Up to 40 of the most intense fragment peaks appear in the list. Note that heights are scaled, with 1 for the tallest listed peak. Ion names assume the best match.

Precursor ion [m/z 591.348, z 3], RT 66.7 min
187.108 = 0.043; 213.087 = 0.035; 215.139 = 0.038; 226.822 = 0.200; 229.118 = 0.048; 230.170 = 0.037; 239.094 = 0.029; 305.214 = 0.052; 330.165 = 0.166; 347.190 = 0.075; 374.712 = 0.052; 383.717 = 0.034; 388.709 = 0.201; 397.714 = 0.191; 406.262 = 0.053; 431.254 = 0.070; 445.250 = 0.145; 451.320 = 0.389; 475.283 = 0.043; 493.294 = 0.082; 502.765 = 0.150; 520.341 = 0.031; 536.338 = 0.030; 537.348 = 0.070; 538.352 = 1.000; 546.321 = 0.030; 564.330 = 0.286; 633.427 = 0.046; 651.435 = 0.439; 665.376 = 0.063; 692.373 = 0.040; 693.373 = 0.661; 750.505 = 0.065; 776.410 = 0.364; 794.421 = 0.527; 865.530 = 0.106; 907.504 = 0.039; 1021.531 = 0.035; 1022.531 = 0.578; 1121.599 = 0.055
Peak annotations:
y1 +K[TMTpro]: 451.320
y2 +S: 538.352
y3 +L: 651.435
y4 +V: 750.505
y5 +D: 865.530
b1 +[TMTpro]-T: 406.262
b2 +S: 493.294
b3 +A: 564.330
b4 +E: 693.373
b5 +T: 794.421
b6 +I: 907.504
b7 +D: 1022.531
b8 +V: 1121.599
y2-H2O: 520.341
y3-H2O: 633.427
b2-H2O: 475.283
b3-H2O: 546.321
b5-H2O: 776.410
a3: 536.338
a4: 665.376
internal-TI: 215.139
internal-ID: 229.118
internal-TID: 330.165
intact tag: 305.214
Candidates, best first: {"[TMTpro]-TSAETIDVLSK[TMTpro]": "confident"}
Calculated mass: 1771.0224 Da; Explained intensity: 79%; Bond coverage: 10 of 10; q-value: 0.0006; Protein match: Transcription factor CBF/NF-Y/archaeal histone domain-containing protein (Bd0055, Q6MRM1); Organism: Bdellovibrio bacteriovorus; Observed mass: 1771.022 Da; Termini: one end was not made by the enzyme; Order taken from the database: none

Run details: Proteins were subjected to digestion with trypsin. Instrument: Orbitrap Fusion Lumos.